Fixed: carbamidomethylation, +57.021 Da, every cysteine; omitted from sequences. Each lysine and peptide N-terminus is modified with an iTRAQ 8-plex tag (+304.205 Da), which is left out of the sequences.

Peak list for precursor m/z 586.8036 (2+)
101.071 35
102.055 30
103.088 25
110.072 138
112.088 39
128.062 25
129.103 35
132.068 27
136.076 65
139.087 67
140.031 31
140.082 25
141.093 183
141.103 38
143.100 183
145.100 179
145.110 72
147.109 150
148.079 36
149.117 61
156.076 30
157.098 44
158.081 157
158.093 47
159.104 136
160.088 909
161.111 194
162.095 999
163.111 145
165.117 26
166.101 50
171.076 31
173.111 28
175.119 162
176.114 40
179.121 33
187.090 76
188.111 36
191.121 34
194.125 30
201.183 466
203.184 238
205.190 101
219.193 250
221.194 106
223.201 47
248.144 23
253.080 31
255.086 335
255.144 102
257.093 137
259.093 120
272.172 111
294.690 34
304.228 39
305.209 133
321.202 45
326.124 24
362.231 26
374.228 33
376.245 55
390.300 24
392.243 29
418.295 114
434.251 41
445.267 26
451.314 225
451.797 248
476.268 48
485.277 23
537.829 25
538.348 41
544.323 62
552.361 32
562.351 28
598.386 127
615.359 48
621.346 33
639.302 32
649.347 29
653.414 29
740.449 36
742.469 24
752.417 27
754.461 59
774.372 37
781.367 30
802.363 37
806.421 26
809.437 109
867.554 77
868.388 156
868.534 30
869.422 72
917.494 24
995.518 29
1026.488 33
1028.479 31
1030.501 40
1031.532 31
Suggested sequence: SCSYVPR
Posterior probability: 75%
Could also be: another sequence or form, probability 25%
Peak annotations:
175.12	y1
272.17	y2
781.37	y6
392.24	b1
639.30	b3
802.36	b4
158.09	y1-17
255.14	y2-17
774.37	a4
112.09	R-17 immonium
136.08	Y immonium

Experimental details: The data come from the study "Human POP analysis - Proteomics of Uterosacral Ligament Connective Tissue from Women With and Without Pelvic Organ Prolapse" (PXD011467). Species of origin: Homo sapiens. Recorded for this sample: material: uterosacral ligament connective tissue. Digestion protease: trypsin. These spectra were measured on Q Exactive.